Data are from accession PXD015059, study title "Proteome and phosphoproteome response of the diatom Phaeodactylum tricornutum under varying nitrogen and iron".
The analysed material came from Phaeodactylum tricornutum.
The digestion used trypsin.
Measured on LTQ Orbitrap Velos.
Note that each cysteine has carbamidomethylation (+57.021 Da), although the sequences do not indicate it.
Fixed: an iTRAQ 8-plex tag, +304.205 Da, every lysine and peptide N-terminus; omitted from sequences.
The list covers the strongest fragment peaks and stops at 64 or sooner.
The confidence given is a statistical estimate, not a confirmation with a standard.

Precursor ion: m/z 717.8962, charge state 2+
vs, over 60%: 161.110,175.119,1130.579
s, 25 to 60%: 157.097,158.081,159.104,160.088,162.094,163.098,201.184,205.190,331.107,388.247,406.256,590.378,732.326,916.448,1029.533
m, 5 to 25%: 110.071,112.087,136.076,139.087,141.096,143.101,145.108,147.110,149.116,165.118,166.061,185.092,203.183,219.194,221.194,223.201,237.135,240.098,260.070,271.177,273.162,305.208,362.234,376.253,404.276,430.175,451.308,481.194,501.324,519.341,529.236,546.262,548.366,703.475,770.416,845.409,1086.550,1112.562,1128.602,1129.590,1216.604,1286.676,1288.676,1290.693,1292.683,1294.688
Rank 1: TIAIGQ[Deamidated]NQER
Reliability: confident, 98%
Mods: deamidation on Q6
Intensity explained: 26%
Source protein: Photosystem II D2 protein (psbD, A0T097)
Location: 2-11
Measured neutral mass: 1433.778 Da
Peak labels: 175.119 = y(1), 1029.533 = y(9), 916.448 = y(8), 406.256 = b(1), 732.326 = y(6), 590.378 = b(3), 845.409 = y(7), 546.262 = y(4), 519.341 = b(2), 529.236 = y(4)-NH3, 112.087 = imm R-NH3